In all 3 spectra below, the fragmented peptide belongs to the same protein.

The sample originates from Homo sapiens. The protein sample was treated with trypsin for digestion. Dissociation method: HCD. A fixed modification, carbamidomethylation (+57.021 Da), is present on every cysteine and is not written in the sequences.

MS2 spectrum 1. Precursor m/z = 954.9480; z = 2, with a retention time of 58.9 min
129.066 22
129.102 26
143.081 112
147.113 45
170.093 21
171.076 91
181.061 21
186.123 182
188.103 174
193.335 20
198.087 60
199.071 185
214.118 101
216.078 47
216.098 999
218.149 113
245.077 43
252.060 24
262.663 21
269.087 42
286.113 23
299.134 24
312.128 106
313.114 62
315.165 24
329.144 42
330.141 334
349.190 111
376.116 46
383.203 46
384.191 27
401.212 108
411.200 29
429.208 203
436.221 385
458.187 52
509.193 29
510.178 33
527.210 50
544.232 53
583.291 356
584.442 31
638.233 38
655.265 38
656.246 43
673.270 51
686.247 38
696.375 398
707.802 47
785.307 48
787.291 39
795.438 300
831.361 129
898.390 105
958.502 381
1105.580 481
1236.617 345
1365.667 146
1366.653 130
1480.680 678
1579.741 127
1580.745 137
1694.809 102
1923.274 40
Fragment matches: 216.10 -> b2, 1480.68 -> y12, 1105.58 -> y9, 696.38 -> y6, 436.22 -> y4, 958.50 -> y8, 583.29 -> y5, 1236.62 -> y10, 330.14 -> b3, 795.44 -> y7, 429.21 -> b4, 199.07 -> b2-NH3, 186.12 -> NV-CO internal, 188.10 -> a2, 1365.67 -> y11, 1580.75 -> y13 13C, 1579.74 -> y13, 218.15 -> y2, 349.19 -> y3, 401.21 -> a4, 312.13 -> b3-H2O, 214.12 -> NV internal, 313.11 -> b3-NH3, 198.09 -> b2-H2O, 544.23 -> b5, 458.19 -> NVDE internal, 673.27 -> b6, 527.21 -> b5-NH3, 376.12 -> DEM internal, 147.11 -> y1, 245.08 -> DE internal, 656.25 -> b6-NH3, 329.14 -> NVD internal, 787.29 -> b7-NH3, 655.27 -> b6-H2O, 411.20 -> b4-H2O, 129.10 -> y1-H2O, 315.17 -> TNV internal
Top hit: NTNVDEMFYVLFSMAK (99%)

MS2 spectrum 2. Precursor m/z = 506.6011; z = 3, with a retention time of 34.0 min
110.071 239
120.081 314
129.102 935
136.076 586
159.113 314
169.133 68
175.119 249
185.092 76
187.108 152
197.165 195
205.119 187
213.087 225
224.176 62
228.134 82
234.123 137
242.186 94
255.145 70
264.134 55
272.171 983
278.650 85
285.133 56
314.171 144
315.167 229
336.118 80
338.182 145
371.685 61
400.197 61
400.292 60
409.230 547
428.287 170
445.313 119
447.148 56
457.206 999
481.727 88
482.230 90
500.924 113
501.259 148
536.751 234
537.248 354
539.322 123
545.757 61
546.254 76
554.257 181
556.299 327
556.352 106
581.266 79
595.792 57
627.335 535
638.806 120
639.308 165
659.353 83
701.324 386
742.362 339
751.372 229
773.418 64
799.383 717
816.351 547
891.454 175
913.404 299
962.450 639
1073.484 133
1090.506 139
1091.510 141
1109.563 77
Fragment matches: 272.17 -> y2, 799.38 -> y7, 962.45 -> y8, 136.08 -> imm Y, 409.23 -> y3, 627.34 -> y5, 537.25 -> y9-NH3++, 742.36 -> y6, 556.30 -> y4, 120.08 -> imm F, 159.11 -> SV-CO internal, 175.12 -> y1, 110.07 -> imm H, 536.75 -> y9-H2O++, 315.17 -> SVQ internal, 205.12 -> y3++, 891.45 -> b8, 428.29 -> b4, 639.31 -> y11++ 13C, 187.11 -> SV internal, 501.26 -> prec-NH3+++ 13C, 314.17 -> y5++, 1091.51 -> y9 13C, 1090.51 -> y9, 1073.48 -> y9-NH3, 539.32 -> b5-NH3, 638.81 -> y11++, 500.92 -> prec-NH3+++, 242.19 -> b2, 482.23 -> y8++ 13C, 481.73 -> y8++, 278.65 -> y4++, 228.13 -> VQ internal, 336.12 -> YGD internal, 1109.56 -> b10, 546.25 -> y9++ 13C, 255.15 -> y2-NH3, 224.18 -> b2-H2O, 371.69 -> y6++, 545.76 -> y9++, 400.20 -> y7++, 400.29 -> a4, 285.13 -> FH internal
Top hit: KISVQYGDAFHPR (99%)

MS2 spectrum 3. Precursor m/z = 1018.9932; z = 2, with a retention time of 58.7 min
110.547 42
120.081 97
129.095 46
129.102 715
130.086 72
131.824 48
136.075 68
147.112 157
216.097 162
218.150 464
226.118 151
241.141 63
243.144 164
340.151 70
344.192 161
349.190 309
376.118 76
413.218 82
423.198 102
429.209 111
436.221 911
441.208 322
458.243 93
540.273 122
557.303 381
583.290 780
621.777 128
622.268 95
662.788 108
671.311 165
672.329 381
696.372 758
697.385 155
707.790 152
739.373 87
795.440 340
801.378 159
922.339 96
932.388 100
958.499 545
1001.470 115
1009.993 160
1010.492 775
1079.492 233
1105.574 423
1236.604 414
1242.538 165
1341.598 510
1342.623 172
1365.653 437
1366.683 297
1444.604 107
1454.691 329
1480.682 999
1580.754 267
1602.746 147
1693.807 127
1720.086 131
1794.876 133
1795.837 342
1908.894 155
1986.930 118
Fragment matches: 1480.68 -> y12, 436.22 -> y4, 583.29 -> y5, 1010.49 -> prec-NH3++, 696.37 -> y6, 129.10 -> y1-H2O, 958.50 -> y8, 1341.60 -> b11, 218.15 -> y2, 1365.65 -> y11, 1105.57 -> y9, 1236.60 -> y10, 557.30 -> b5, 672.33 -> b6, 795.44 -> y7, 1454.69 -> b12, 441.21 -> b4-NH3, 349.19 -> y3, 1079.49 -> b9, 1242.54 -> b10, 671.31 -> b11++, 243.14 -> b2, 216.10 -> NT internal, 344.19 -> b3, 1009.99 -> prec-H2O++, 801.38 -> b7, 147.11 -> y1, 1908.89 -> y16, 226.12 -> b2-NH3, 621.78 -> b10++, 1693.81 -> y14, 540.27 -> b5-NH3, 429.21 -> NTNV internal, 662.79 -> b11-NH3++, 120.08 -> imm F, 458.24 -> b4, 376.12 -> DEM internal, 130.09 -> y1-NH3, 136.08 -> imm Y
Top hit: KNTNVDEMFYVLFSMAK (99%)

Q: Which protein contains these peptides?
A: GTP-binding protein Rhes (RASD2, Q96D21).

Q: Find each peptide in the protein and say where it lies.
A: KNTNVDEMFYVLFSMAK (175-191), NTNVDEMFYVLFSMAK (176-191), KISVQYGDAFHPR (203-215).

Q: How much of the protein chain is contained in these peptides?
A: 11% (30 of 266 residues).